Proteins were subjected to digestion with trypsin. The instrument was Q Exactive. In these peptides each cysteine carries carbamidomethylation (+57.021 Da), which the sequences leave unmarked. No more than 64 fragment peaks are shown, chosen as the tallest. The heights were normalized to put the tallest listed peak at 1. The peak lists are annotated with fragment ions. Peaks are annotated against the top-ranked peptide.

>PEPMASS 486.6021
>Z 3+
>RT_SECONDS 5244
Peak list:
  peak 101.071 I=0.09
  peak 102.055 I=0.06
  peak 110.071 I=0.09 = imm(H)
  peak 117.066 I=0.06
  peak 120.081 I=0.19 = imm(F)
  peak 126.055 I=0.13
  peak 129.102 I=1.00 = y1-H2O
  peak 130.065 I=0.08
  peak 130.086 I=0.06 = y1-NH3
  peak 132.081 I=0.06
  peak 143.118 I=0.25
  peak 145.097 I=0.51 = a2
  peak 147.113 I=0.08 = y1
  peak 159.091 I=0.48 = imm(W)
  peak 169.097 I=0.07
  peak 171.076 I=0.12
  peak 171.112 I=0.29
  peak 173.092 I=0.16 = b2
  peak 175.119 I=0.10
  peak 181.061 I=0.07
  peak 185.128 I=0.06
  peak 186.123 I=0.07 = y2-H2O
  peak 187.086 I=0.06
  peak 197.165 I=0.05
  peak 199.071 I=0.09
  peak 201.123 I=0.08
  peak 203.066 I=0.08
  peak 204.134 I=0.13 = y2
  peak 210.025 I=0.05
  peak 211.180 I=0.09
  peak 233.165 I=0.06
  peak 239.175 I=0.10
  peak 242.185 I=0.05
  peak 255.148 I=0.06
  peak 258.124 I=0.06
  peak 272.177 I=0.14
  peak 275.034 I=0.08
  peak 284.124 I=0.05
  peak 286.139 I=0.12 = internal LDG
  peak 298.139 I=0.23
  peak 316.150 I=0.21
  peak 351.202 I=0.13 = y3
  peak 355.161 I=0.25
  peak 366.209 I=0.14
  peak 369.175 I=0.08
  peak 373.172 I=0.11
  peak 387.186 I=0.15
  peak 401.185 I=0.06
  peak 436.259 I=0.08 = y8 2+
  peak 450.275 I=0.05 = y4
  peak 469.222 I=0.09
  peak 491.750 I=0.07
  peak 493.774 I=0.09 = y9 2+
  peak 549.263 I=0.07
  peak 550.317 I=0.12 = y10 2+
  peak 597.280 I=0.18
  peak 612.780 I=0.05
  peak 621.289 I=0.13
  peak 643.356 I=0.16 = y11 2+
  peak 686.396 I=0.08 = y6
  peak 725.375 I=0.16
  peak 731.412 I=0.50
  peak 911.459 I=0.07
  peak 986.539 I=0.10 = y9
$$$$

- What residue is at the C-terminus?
  K, that is, lysine.

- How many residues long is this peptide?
  Its length is 13 residues.

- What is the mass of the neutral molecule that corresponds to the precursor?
  M = (m/z − 1.00728) × 3 = 1456.784 Da.

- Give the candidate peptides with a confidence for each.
  TAWLDGKHVVFGK, 99%
Probably mixed in: ESGSDAWKQYMR, charge 3, m/z 486.55; its peaks: y1 175.119, y3 469.222, y4 597.280, y5 725.375, y6 911.459